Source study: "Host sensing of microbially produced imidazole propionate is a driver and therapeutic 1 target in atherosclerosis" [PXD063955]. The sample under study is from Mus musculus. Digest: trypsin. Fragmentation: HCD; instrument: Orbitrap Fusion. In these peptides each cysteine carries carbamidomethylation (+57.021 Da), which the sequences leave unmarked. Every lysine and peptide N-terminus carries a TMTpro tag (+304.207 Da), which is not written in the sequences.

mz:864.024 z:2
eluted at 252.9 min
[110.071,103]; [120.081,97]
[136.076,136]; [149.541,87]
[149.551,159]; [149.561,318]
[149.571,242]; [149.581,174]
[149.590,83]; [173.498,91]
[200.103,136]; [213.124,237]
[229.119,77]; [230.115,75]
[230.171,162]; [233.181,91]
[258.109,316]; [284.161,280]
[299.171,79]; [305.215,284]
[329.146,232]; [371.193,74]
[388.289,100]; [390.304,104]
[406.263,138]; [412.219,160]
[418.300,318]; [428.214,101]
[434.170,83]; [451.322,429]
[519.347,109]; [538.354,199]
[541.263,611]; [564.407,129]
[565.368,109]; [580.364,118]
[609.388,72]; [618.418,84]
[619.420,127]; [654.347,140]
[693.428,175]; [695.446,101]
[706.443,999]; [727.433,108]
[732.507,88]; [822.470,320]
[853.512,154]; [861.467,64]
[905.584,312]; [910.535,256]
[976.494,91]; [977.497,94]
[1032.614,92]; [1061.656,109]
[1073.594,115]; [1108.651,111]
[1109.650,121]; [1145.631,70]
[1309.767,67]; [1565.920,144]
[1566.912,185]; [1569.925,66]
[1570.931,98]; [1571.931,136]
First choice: LFQEPLMLK (high)
Modified residues: only the fixed ones; Theoretical neutral mass: 1726.0348 Da; Backbone bonds with an ion: 7 of 8; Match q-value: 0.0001; Observed mass: 1726.033 Da
Peak assignments: 120.081 imm F; 305.215 tag ion; 390.304 a1; 418.300 b1; 451.322 y1; 564.407 y2; 565.368 b2; 693.428 b3; 695.446 y3; 822.470 b4; 905.584 y5; 1032.614 b6; 1145.631 b7-H2O; 1309.767 y8